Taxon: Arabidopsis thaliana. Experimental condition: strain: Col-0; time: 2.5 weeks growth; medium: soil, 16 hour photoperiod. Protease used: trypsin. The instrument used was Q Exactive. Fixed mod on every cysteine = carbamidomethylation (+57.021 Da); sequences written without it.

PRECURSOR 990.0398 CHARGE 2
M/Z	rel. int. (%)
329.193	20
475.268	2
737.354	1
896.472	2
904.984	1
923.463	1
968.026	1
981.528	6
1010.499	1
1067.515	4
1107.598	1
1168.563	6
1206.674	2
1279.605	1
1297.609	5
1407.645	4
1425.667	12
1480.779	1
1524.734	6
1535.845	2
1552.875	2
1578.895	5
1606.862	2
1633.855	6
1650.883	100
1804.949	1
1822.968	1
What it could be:
- GLPWYRVHTVVLNDPGR, probability 90%
Chemical formula: C91H139N27O23
Calculated monoisotopic mass: 1978.0537 Da
Precursor mass error: +5.7 ppm
Matched intensity: 72%
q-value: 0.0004
Source protein: Photosystem II CP47 reaction center protein (psbB, P56777)
Organism: Arabidopsis thaliana
Observed mass: 1978.065 Da
Residues whose order the peaks leave open: G1-L2, P3-R6, H8-N13, P15-G16
Peaks accounted for: 329.193 (y3), 1107.598 (y10), 1206.674 (y11), 904.984 (y15 2+), 1535.845 (b13), 1650.883 (b14), 1804.949 (b16), 896.472 (y15-NH3 2+), 1633.855 (b14-NH3), 981.528 (p-NH3 2+)
Likely interfering peptide: TINQVQETGSSVFDATQR, charge 2, m/z 990.99; its peaks: 923.463 (y8), 1010.499 (y9), 1067.515 (y10), 1168.563 (y11), 1297.609 (y12), 1425.667 (y13), 1524.734 (y14)